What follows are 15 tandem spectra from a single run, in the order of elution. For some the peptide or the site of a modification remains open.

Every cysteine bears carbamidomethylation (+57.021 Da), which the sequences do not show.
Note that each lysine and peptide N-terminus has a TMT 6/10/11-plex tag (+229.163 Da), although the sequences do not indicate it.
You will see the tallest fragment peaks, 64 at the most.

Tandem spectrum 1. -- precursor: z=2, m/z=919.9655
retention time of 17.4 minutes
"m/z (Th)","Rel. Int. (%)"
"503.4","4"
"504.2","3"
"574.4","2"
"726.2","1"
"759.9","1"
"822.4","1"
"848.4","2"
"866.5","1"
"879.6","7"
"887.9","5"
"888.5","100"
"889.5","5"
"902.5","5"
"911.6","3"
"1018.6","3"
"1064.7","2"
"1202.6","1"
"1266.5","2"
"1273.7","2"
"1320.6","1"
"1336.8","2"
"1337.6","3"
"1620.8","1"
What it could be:
- TGDQQEETM(ox)PTK [good, 90%]
Modifications: oxidation on M9
Molecular formula: C70[13C]8H129N17[15N]2O29S
Protein: Mitotic checkpoint serine/threonine-protein kinase BUB1 beta (BUB1B, O60566)
Neutral mass: 1837.916 Da
Peak labels:
503.4: b_3+
574.4: y_3+
888.5: b_6+
889.5: b_6+ 13C
1336.8: y_9+

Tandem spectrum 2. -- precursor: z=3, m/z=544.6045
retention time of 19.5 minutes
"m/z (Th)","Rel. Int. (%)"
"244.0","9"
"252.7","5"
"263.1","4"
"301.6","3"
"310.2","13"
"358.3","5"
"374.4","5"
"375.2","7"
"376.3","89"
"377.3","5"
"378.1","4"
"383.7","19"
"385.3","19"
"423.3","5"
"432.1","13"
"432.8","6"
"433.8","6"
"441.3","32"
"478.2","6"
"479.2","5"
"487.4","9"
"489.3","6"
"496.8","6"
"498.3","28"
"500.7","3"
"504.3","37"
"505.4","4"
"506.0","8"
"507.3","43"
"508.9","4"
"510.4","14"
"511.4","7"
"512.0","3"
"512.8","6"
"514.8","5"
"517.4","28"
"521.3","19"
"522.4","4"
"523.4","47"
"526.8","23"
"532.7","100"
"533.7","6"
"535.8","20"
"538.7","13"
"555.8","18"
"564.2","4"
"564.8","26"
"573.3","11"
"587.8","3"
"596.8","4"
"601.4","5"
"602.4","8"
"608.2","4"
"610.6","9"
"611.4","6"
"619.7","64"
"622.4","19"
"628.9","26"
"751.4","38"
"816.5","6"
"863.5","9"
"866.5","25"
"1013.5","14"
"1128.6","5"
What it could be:
- QYTEDM(ox)DQK [firm, 99%]
Modifications: oxidation on M6
Molecular formula: C63[13C]8H112N14[15N]2O25S
Protein: GATOR2 complex protein MIOS (MIOS, Q9NXC5)
Neutral mass: 1630.792 Da
Peak labels:
252.7: y_2++
310.2: y_3++
376.3: y_1+
377.3: y_1+ 13C
383.7: y_4++
433.8: b_5++
441.3: y_5++
487.4: y_2-NH3+
498.3: b_6-H2O++
504.3: y_2+
505.4: y_2+ 13C
507.3: b_6++
521.3: b_2+
522.4: b_2+ 13C
538.7: precursor-H2O+++
555.8: b_7-H2O++
564.8: b_7++
601.4: y_3-H2O+
602.4: y_3-NH3+
619.7: y_3+ or b_8-H2O++
622.4: b_3+
628.9: b_8++ or y_8-H2O++
751.4: b_4+
866.5: b_5+
1013.5: b_6+
1128.6: b_7+

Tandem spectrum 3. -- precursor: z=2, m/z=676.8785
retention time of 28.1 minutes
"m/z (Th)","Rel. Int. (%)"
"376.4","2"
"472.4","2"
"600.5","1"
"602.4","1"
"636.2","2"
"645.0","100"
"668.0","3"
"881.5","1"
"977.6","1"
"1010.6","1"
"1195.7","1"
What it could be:
- LEQM(ox)TEK [good, 90%]
Modifications: oxidation on M4
Molecular formula: C52[13C]8H103N11[15N]2O19S
Protein: RNA polymerase-associated protein RTF1 homolog (RTF1, Q92541)
Neutral mass: 1351.742 Da
Peak labels:
376.4: y_1+
472.4: b_2+
600.5: b_3+
668.0: precursor-H2O++
881.5: y_5+
977.6: b_6+
1010.6: y_6+

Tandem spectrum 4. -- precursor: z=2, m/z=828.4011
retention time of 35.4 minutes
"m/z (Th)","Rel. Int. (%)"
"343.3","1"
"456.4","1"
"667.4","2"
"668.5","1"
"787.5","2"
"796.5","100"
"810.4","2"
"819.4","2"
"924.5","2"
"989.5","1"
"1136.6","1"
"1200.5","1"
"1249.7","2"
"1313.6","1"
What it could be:
- LLM(ox)EQESSACSR [good, 90%]
Modifications: oxidation on M3
Molecular formula: C63[13C]4H115N18[15N]O25S2
Protein: Peroxisomal membrane protein 11B (PEX11B, O96011)
Neutral mass: 1654.788 Da
Peak labels:
343.3: b_1+
456.4: b_2+
667.4: y_6+
668.5: y_6+ 13C
796.5: y_7+
819.4: precursor-H2O++
924.5: y_8+
989.5: b_6+
1200.5: y_10+
1313.6: y_11+

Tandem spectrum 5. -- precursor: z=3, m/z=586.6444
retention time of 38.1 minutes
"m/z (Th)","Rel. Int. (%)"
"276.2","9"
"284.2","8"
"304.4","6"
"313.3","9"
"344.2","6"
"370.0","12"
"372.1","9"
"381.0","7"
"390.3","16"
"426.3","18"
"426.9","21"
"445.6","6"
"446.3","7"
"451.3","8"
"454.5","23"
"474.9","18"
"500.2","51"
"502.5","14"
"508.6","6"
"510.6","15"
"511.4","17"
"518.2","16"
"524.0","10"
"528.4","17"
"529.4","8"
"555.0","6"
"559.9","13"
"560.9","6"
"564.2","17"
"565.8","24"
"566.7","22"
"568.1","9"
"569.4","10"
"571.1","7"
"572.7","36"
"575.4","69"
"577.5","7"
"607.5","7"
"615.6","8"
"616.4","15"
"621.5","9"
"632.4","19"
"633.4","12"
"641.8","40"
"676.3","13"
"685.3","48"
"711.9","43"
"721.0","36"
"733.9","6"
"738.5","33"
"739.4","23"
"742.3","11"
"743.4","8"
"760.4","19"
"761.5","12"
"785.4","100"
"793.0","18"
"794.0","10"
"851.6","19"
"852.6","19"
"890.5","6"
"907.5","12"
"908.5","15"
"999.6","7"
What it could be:
- NPSPLLM(ox)QNQNTR [firm, 99%]
Modifications: oxidation on M7
Molecular formula: C70[13C]4H125N22[15N]O24S
Protein: Centriolar coiled-coil protein of 110 kDa (CCP110, O43303)
Neutral mass: 1756.911 Da
Peak labels:
276.2: y_2+
344.2: b_1+
381.0: y_6++
390.3: y_3+
426.3: b_6++
454.5: y_7++
500.2: b_7++
518.2: y_4+
528.4: b_3+
529.4: b_3+ 13C
555.0: b_8-H2O++
564.2: b_8++
632.4: y_5+
685.3: b_10++
738.5: b_5+
760.4: y_6+
761.5: y_6+ 13C
851.6: b_6+
890.5: y_7-NH3+
907.5: y_7+

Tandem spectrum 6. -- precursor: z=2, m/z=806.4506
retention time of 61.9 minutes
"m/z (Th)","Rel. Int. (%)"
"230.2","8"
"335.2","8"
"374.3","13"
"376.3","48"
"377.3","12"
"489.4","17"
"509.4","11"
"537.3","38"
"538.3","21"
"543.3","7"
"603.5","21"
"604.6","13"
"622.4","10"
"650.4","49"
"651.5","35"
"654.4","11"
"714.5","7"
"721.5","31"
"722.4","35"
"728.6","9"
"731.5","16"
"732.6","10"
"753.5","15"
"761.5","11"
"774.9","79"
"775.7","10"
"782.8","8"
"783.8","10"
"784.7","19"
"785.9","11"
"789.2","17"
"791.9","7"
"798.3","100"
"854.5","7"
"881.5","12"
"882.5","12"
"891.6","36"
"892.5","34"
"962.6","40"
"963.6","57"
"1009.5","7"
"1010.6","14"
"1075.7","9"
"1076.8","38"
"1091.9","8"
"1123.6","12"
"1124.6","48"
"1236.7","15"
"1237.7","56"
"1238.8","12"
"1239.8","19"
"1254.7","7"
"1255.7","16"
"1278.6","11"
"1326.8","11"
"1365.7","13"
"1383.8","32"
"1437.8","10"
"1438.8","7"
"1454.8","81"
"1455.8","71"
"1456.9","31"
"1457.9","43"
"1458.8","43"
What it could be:
- GSYLACQNIK [firm, 99%]
Modifications: only the fixed ones
Molecular formula: C65[13C]8H120N16[15N]2O20S
Protein: Methenyltetrahydrofolate synthase domain-containing protein (MTHFSD, Q2M296)
Neutral mass: 1610.887 Da
Peak labels:
374.3: b_2+
376.3: y_1+
377.3: y_1+ 13C
489.4: y_2+
509.4: a_3+
537.3: b_3+
603.5: y_3+
622.4: a_4+
650.4: b_4+
654.4: y_9-H2O++
714.5: y_4-NH3+
721.5: b_5+
731.5: y_4+
798.3: precursor-NH3++
881.5: b_6+
891.6: y_5+
962.6: y_6+
1009.5: b_7+
1075.7: y_7+
1123.6: b_8+
1236.7: b_9+

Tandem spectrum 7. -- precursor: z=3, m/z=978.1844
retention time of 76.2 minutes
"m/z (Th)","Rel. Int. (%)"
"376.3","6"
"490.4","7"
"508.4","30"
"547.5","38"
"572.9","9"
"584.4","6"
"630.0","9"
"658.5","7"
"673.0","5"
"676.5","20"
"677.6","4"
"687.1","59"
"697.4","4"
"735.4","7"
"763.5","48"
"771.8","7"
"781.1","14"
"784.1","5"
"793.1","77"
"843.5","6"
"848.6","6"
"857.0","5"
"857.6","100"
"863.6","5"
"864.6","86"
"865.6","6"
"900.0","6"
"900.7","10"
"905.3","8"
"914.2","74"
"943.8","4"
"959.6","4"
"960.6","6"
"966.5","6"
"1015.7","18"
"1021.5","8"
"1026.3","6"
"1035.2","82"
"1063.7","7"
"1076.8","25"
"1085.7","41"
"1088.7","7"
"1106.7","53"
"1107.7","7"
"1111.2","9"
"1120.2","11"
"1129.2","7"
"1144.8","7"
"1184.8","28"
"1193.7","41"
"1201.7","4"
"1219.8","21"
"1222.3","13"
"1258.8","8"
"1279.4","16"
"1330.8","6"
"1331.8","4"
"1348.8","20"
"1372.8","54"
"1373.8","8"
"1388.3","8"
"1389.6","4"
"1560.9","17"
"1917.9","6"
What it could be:
- KAIEDEGGNPDEIEITSEGNK [firm, 99%]
Modifications: only the fixed ones
Molecular formula: C116[13C]12H209N28[15N]3O46
Protein: Scaffold attachment factor B1 (SAFB, Q15424)
Neutral mass: 2931.531 Da
Peak labels:
376.3: y_1+
490.4: y_2+
508.4: b_5++
547.5: y_3+
572.9: b_6++
630.0: b_8++
676.5: y_4+
677.6: y_4+ 13C
687.1: b_9++
735.4: b_10++
763.5: y_5+
781.1: y_12++
784.1: b_11-H2O++
793.1: b_11++
848.6: b_12-H2O++
857.6: b_12++
864.6: y_6+
865.6: y_6+ 13C
900.7: b_4+
905.3: b_13-H2O++
914.2: b_13++
960.6: y_7-NH3+
1015.7: b_5+
1026.3: b_15-H2O++
1035.2: b_15++
1076.8: b_16-H2O++
1085.7: b_16++
1088.7: y_8-H2O+
1106.7: y_8+
1107.7: y_8+ 13C
1120.2: b_17-H2O++
1144.8: b_6+
1184.8: b_18-H2O++ or b_7-NH3+
1193.7: b_18++
1219.8: y_9+
1222.3: b_19++
1258.8: b_8+
1279.4: b_20++
1330.8: y_10-H2O+
1348.8: y_10+
1372.8: b_9+
1373.8: b_9+ 13C
1560.9: y_12+
1917.9: y_16+

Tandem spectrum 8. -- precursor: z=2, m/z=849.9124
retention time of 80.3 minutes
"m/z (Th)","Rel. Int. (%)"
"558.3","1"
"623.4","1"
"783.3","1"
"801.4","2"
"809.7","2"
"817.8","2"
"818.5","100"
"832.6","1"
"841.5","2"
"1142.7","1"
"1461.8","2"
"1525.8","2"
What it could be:
- CFSVSM(ox)LAGPNDR [tentative, 60%]
Neutral mass: 1697.810 Da
Peak labels:
558.3: y_5+

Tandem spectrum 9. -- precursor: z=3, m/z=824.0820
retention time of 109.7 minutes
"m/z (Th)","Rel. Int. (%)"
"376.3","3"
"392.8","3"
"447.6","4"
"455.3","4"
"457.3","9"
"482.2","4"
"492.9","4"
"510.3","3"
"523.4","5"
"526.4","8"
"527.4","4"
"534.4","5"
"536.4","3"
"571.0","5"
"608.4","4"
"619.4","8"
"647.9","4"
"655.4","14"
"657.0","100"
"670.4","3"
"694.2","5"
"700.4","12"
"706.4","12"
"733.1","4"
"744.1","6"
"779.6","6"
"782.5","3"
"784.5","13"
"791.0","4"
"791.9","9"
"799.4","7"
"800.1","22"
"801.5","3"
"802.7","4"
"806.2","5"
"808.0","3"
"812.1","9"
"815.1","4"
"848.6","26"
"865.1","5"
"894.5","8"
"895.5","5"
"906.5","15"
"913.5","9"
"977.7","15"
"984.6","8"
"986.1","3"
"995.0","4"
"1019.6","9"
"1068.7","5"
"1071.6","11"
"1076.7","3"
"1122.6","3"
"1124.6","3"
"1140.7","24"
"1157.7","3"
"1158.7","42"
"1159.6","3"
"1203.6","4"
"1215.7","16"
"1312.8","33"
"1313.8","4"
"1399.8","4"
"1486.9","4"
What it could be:
- GPAAEEEASSPPVLSLSHFCR [firm, 99%]
Modifications: only the fixed ones
Molecular formula: C104[13C]4H169N28[15N]O35S
Protein: Abnormal spindle-like microcephaly-associated protein (ASPM, Q8IZT6)
Neutral mass: 2469.224 Da
Peak labels:
455.3: b_3+
457.3: b_7++
482.2: y_3+
510.3: y_8++
526.4: b_4+
527.4: b_4+ 13C
571.0: b_10-H2O++
608.4: y_10++
619.4: y_4+
655.4: b_5+
657.0: y_11++
700.4: y_12++
706.4: y_5+
744.1: y_13++
779.6: y_14++
784.5: b_6+
801.5: y_6-H2O+
906.5: y_7+
913.5: b_7+
984.6: b_8+
986.1: b_18-H2O++
1019.6: y_8+
1068.7: b_19++
1071.6: b_9+
1140.7: b_10-H2O+
1158.7: b_10+
1159.6: b_10+ 13C
1215.7: y_10+
1312.8: y_11+
1313.8: y_11+ 13C
1399.8: y_12+
1486.9: y_13+

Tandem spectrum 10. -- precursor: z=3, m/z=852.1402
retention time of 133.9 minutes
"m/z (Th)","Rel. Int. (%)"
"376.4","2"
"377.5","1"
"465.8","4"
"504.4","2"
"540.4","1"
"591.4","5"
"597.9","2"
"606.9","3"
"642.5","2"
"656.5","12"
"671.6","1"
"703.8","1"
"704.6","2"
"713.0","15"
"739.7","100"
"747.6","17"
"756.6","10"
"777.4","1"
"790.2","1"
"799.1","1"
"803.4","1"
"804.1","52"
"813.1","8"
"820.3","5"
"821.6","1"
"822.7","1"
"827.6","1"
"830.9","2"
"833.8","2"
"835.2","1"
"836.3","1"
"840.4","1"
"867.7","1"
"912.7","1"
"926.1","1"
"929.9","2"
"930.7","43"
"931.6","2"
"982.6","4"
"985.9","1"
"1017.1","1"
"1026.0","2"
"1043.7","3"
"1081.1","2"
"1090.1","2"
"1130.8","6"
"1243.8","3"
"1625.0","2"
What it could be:
- QMHQINSSGVLSLPELSQK [firm, 99%]
Modifications: only the fixed ones
Molecular formula: C105[13C]8H190N28[15N]2O34S
Protein: Centromere protein Q (CENPQ, Q7L2Z9)
Neutral mass: 2553.399 Da
Peak labels:
376.4: y_1+
465.8: y_6++
504.4: y_2+
591.4: y_3+
597.9: b_9-H2O++
606.9: b_9++
656.5: b_10++
713.0: b_11++
747.6: b_12-H2O++
756.6: b_12++
804.1: b_13-H2O++
813.1: b_13++
930.7: y_6+
931.6: y_6+ 13C
982.6: b_16++
1026.0: b_17++
1043.7: y_7+
1130.8: y_8+
1243.8: y_9+
1625.0: b_13+

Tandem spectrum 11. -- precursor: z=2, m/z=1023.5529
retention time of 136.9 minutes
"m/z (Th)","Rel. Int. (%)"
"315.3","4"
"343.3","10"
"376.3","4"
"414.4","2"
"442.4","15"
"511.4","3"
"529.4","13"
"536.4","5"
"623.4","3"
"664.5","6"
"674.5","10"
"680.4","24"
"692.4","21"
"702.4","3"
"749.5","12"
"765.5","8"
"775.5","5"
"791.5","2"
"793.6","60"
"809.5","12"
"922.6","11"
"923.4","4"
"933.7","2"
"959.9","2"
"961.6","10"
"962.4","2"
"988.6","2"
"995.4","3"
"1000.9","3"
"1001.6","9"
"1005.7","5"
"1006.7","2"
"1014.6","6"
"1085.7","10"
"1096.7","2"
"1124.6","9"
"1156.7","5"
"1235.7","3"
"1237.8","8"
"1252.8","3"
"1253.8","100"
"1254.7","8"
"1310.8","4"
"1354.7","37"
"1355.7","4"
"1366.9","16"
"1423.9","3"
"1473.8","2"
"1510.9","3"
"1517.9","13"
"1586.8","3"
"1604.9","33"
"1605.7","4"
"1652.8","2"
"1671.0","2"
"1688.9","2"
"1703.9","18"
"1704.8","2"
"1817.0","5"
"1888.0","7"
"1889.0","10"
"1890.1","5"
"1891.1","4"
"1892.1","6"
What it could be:
- LVSYTPAYLEGSCK [firm, 99%]
Modifications: only the fixed ones
Molecular formula: C87[13C]8H150N18[15N]2O27S
Protein: F-box only protein 5 (FBXO5, Q9UKT4)
Neutral mass: 2045.091 Da
Peak labels:
315.3: a_1+
343.3: b_1+
376.3: y_1+
414.4: a_2+
442.4: b_2+
511.4: b_3-H2O+
529.4: b_3+
536.4: y_2+
623.4: y_3+
664.5: a_4+
674.5: b_4-H2O+
680.4: y_4+
692.4: b_4+
765.5: a_5+
775.5: b_5-H2O+
791.5: y_5-H2O+
793.6: b_5+
809.5: y_5+
922.6: y_6+
923.4: y_6+ 13C
933.7: a_7+
961.6: b_7+
1014.6: precursor-H2O++
1085.7: y_7+
1096.7: a_8+
1124.6: b_8+
1156.7: y_8+
1235.7: y_9-H2O+
1237.8: b_9+
1253.8: y_9+
1254.7: y_9+ 13C
1354.7: y_10+
1355.7: y_10+ 13C
1366.9: b_10+
1423.9: b_11+
1510.9: b_12+
1517.9: y_11+
1586.8: y_12-H2O+
1604.9: y_12+
1605.7: y_12+ 13C
1652.8: b_13-H2O+
1671.0: b_13+
1703.9: y_13+
1704.8: y_13+ 13C

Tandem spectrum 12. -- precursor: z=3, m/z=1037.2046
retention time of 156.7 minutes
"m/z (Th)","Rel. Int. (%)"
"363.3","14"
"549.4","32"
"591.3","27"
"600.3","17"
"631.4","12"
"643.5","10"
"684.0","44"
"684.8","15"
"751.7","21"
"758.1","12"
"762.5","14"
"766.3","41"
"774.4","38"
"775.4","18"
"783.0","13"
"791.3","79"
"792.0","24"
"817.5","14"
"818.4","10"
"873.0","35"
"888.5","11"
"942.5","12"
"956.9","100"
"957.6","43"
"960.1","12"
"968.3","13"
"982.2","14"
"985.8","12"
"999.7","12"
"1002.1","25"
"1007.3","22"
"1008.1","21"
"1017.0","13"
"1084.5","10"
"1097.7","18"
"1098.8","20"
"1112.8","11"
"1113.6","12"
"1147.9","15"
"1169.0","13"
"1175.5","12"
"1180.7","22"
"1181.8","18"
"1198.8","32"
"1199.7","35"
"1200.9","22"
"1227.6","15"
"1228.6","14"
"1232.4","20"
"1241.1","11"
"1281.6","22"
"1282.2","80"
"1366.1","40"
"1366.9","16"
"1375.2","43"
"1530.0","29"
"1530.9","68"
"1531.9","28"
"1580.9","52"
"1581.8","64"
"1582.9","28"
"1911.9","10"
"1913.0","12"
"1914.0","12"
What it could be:
- YHLMPIITPAYPQQNSTYNVSVSTR [good, 90%]
Modifications: only the fixed ones
Molecular formula: C137[13C]4H218N35[15N]O41S
Protein: Poly(A) polymerase alpha (PAPOLA, P51003)
Neutral mass: 3108.592 Da
Peak labels:
363.3: y_3+
549.4: y_5+
631.4: y_6-NH3+
643.5: b_3+
684.0: b_10++
762.5: y_7+
774.4: b_4+
775.4: b_4+ 13C
791.3: y_14++
942.5: b_14++
956.9: y_17++
1007.3: y_18++
1097.7: b_7+
1113.6: y_10+
1169.0: y_21++
1180.7: b_8-H2O+
1181.8: b_8-H2O+ 13C
1198.8: b_8+
1227.6: y_11+
1228.6: y_11+ 13C
1281.6: b_20++ or y_23-H2O++
1366.9: b_10+
1530.0: b_11+
1580.9: y_14+
1581.8: y_14+ 13C
1911.9: y_17+
1913.0: y_17+ 13C

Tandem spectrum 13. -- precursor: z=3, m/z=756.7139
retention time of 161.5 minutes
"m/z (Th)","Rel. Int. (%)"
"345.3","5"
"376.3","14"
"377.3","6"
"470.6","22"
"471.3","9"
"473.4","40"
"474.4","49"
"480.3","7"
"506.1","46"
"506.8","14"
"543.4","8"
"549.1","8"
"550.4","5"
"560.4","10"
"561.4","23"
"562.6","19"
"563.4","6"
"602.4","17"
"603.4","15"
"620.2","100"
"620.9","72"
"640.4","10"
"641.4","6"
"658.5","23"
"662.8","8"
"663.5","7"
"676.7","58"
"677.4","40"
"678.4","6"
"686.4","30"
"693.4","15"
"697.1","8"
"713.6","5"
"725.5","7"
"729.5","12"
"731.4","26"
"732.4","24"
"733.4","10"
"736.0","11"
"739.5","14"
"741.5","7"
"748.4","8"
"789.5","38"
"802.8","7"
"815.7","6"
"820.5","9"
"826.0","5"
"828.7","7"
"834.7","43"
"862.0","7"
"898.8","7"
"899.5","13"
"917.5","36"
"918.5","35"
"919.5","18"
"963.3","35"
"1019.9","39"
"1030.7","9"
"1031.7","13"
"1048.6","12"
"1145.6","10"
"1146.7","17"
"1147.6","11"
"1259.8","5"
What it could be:
- LHCPSDALDLWEEQLGR [firm, 99%]
Modifications: only the fixed ones
Molecular formula: C96[13C]4H155N26[15N]O31S
Protein: PH and SEC7 domain-containing protein 4 (PSD4, Q8NDX1)
Neutral mass: 2267.120 Da
Peak labels:
345.3: y_3+
470.6: b_6++
473.4: y_4+
480.3: b_2+
506.1: b_7++
506.8: y_8-H2O++
602.4: y_5+
620.2: b_9++
640.4: b_3+
641.4: b_3+ 13C
676.7: b_10++
713.6: y_6-H2O+
731.4: y_6+
898.8: b_13++
899.5: y_7-H2O+
917.5: y_7+
1030.7: y_8+
1145.6: y_9+

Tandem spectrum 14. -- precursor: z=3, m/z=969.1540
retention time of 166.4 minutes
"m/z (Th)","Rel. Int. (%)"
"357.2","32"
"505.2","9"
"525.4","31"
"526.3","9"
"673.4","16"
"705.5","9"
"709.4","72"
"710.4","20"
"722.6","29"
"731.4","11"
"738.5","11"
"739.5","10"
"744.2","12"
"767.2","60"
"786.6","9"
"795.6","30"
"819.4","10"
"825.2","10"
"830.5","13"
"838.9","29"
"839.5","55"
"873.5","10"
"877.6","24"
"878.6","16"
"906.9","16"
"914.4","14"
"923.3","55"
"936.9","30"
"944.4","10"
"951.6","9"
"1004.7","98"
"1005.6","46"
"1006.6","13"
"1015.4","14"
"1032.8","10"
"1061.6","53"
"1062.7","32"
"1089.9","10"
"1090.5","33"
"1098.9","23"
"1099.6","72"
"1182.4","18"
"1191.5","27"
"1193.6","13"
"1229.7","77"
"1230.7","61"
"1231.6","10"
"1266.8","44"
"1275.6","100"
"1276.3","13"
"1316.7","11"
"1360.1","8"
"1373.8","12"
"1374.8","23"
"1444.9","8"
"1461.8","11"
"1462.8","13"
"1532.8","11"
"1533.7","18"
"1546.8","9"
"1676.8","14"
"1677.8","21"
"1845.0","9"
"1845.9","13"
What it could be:
- STSPSDSLPCSLAGSPAPSPAPSPAPAGL [good, 90%]
Modifications: only the fixed ones
Molecular formula: C122[13C]4H202N31[15N]O44S
Protein: Krueppel-like factor 16 (KLF16, Q9BXK1)
Neutral mass: 2904.440 Da
Peak labels:
357.2: y_4+
505.2: b_3+
525.4: y_6+
526.3: y_6+ 13C
709.4: y_8+
710.4: y_8+ 13C
731.4: b_12++
786.6: b_14-H2O++
795.6: b_14++
838.9: b_15++
873.5: b_7-H2O+
877.6: y_10+
878.6: y_10+ 13C
923.3: b_17++
1004.7: b_8+
1005.6: b_8+ 13C
1015.4: b_19++
1061.6: y_12+
1062.7: y_12+ 13C
1098.9: b_21++
1182.4: b_23-H2O++
1191.5: b_23++
1229.7: y_14+
1230.7: y_14+ 13C
1275.6: b_25++
1316.7: y_15+
1373.8: y_16+
1444.9: y_17+
1461.8: b_12+
1462.8: b_12+ 13C
1532.8: b_13+
1676.8: b_15+
1845.0: b_17+
1845.9: b_17+ 13C

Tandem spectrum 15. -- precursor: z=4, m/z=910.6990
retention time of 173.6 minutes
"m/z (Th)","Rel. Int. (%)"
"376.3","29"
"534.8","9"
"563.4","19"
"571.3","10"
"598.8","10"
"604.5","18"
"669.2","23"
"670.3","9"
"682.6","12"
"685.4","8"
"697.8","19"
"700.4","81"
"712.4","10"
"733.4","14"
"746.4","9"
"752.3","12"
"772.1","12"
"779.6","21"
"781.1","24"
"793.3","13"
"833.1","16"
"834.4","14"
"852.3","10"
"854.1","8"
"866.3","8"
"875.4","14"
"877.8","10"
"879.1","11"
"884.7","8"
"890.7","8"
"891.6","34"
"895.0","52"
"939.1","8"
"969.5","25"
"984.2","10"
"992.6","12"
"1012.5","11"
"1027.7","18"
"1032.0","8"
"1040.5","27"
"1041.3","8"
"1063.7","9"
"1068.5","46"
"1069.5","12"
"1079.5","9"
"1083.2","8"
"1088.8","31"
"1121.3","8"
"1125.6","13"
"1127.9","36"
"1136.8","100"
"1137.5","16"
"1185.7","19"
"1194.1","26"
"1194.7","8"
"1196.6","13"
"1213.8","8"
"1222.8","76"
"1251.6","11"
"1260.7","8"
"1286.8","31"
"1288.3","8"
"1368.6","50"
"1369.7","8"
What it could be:
- DPEEPGDVGAGDPNSDQGLPVLMTQGTEDLK [firm, 99%]
Modifications: only the fixed ones
Molecular formula: C148[13C]8H249N37[15N]2O58S
Protein: R3H and coiled-coil domain-containing protein 1 (R3HCC1, Q9Y3T6)
Neutral mass: 3638.767 Da
Peak labels:
376.3: y_1+
571.3: b_3+
604.5: y_3+
700.4: b_4+
733.4: y_4+
781.1: y_12++
866.3: y_14++
891.6: y_6+
969.5: b_7+
984.2: b_18++
1040.5: b_19++
1068.5: b_8+
1069.5: b_8+ 13C
1125.6: b_9+
1136.8: y_19++
1194.1: y_20++
1196.6: b_10+
1213.8: y_21-H2O++
1222.8: y_21++
1251.6: y_9+
1260.7: b_23++
1286.8: y_23++
1368.6: b_12+
1369.7: b_12+ 13C

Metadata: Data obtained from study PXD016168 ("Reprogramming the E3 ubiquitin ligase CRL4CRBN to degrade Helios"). The material is from Homo sapiens. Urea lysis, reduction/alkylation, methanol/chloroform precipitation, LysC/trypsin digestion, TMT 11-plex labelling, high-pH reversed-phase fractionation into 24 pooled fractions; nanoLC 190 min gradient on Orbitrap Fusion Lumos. The sample: run type: fraction series; strain: Jurkat; material: cells; health: T-cell acute lymphoblastic leukemia cell line; time: 4 hours; tmt channels: vehicle (DMSO) x3, ALV1 1 µM, ALV2 1 µM; fraction: 16. Proteolytic enzyme: trypsin. How were the spectra acquired? On Orbitrap Fusion Lumos, using CID. Fragments were measured at unit resolution, so match them within 0.5 m/z.